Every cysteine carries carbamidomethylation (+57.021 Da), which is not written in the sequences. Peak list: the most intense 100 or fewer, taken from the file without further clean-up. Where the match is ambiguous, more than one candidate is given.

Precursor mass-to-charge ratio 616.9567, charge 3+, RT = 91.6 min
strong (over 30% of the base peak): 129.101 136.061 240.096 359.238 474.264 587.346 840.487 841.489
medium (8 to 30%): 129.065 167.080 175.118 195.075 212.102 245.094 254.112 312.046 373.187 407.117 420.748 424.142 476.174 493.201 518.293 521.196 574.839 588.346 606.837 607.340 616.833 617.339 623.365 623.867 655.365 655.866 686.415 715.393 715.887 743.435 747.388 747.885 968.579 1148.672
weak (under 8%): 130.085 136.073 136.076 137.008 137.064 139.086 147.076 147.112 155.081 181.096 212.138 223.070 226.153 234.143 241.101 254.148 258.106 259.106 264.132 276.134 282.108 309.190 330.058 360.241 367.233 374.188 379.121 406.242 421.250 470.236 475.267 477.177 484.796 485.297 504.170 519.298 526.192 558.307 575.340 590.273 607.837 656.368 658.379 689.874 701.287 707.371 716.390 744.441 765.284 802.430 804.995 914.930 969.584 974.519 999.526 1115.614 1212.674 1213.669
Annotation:
175.118: y1
359.238: y3
474.264: y4
587.346: y5
686.415: y6
743.435: y7
840.487: y8
420.748: y8++
968.579: y9
484.796: y9++
1115.614: y10
558.307: y10++
1212.674: y11
606.837: y11++
655.365: y12++
258.106: b2
1148.672: y11-CH4SO
574.839: y11-CH4SO++
623.365: y12-CH4SO++
689.874: y13-H3PO4++
747.388: y14-H3PO4++
240.096: b2-H2O
155.081: int PG
226.153: int KP
245.094: int PM[Oxidation]
254.148: int PGV
276.134: int M[Oxidation]K
367.233: int PGVL
373.187: int PM[Oxidation]K
470.236: int PPM[Oxidation]K
241.101: b2-H2O isotope
360.241: y3 isotope
374.188: int PM[Oxidation]K isotope
421.250: y8++ isotope
475.267: y4 isotope
485.297: y9++ isotope
575.340: y11-CH4SO++ isotope
588.346: y5 isotope
607.340: y11++ isotope
607.837: y11++ 2nd isotope
623.867: y12-CH4SO++ isotope
655.866: y12++ isotope
656.368: y12++ 2nd isotope
744.441: y7 isotope
747.885: y14-H3PO4++ isotope
841.489: y8 isotope
969.584: y9 isotope
1213.669: y11 isotope
Rank 1: EQDS[Phospho]PPM[Oxidation]KPGVLDAIR
P(correct): 0.99
Formula: C75H126N21O29PS
Theoretical neutral mass: 1847.8489 Da
Mass error: -0.3 ppm
Protein match: Reticulon-1 (Rtn1, Q64548)
Organism: Rattus norvegicus
Observed mass: 1847.848 Da
Residues the ladder does not order: E1-Q2, D3-S4, A14-I15

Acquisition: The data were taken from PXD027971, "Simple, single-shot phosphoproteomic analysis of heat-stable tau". Species listed for the study: Macaca mulatta and Rattus norvegicus. The proteins underwent trypsin digestion. Spectrometer: Q Exactive.